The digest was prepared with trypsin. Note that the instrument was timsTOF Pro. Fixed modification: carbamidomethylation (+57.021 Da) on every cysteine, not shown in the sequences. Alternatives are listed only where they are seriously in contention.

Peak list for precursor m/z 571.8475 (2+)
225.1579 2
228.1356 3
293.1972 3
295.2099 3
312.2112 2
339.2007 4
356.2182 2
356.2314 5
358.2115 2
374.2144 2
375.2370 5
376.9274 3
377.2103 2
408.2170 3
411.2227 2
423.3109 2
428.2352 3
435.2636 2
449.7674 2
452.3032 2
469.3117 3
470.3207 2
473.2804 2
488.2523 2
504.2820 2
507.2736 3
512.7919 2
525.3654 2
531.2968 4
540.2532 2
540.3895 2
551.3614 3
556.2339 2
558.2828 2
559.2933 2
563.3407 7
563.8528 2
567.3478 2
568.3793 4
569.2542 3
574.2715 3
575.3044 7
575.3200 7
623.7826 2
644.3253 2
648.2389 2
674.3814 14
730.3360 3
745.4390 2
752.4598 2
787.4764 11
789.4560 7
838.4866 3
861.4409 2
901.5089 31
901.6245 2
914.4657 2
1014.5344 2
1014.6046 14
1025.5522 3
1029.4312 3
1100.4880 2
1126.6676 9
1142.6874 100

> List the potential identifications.
KLNLVAQ[+0.9840]SIR (prob. 99%)

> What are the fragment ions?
[(225.1579, "b2-NH3"), (339.2007, "b3-NH3"), (356.2314, "b3"), (358.2115, "y3-NH3"), (375.2370, "y3"), (469.3117, "b4"), (504.2820, "y4"), (540.3895, "a5"), (551.3614, "b5-NH3"), (558.2828, "y5-NH3"), (563.3407, "p-NH3(2+)"), (568.3793, "b5"), (575.3200, "y5"), (674.3814, "y6"), (787.4764, "y7"), (838.4866, "b8-NH3"), (901.5089, "y8"), (1014.6046, "y9")]

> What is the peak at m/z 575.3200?
That's y5 at m/z 575.3200, in other words the last 5 residues (AQSIR), charge 1+.

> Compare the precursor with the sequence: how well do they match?
Taking 571.8482 as the calculated m/z, the error equals -1.3 ppm.